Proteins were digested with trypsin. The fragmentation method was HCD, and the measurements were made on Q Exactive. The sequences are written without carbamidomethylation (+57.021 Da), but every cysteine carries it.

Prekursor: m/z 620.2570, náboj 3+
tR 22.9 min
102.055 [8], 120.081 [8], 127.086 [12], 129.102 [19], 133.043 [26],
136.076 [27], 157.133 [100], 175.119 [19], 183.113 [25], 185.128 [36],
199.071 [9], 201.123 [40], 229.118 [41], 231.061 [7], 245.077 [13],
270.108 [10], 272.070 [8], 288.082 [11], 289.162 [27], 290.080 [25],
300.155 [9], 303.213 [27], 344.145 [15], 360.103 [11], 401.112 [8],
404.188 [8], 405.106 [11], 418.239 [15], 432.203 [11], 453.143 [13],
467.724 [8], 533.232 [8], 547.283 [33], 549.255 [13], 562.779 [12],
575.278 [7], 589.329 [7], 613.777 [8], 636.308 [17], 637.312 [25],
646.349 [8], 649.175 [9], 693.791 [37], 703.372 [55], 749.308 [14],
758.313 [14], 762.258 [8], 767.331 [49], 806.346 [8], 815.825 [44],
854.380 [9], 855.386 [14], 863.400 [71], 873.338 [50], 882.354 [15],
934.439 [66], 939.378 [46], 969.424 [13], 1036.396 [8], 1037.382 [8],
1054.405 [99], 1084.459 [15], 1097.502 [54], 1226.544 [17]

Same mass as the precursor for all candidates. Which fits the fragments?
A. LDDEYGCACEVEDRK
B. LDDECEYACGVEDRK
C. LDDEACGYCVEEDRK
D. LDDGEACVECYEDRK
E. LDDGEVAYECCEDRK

B. Totals of matched b and y ions: 10 for A, 20 for B, 9 for C, 8 for D and 8 for E.

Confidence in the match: very strong, 99%
Fragment matches: immonium E at 102.055; y(1)-H2O at 129.102; immonium C(cam) at 133.043; immonium Y at 136.076; a(2) at 201.123; b(2) at 229.118; internal-DD at 231.061; internal-DE at 245.077; internal-EC-H2O at 272.070; internal-EC at 290.080; y(2) at 303.213; b(3) at 344.145; internal-DDE at 360.103; internal-DEC at 405.106; y(3) at 418.239; y(7)++ at 432.203; internal-CEY at 453.143; y(8)++ at 467.724; y(4) at 547.283; y(9)++ at 549.255; y(10)++ at 613.777; y(5) at 646.349; y(11)++ at 693.791; y(6) at 703.372; y(12)-H2O++ at 749.308; y(12)++ at 758.313; b(6) at 762.258; y(13)++ at 815.825; y(7) at 863.400; y(14)++ at 873.338; y(8) at 934.439; y(9) at 1097.502; y(10) at 1226.544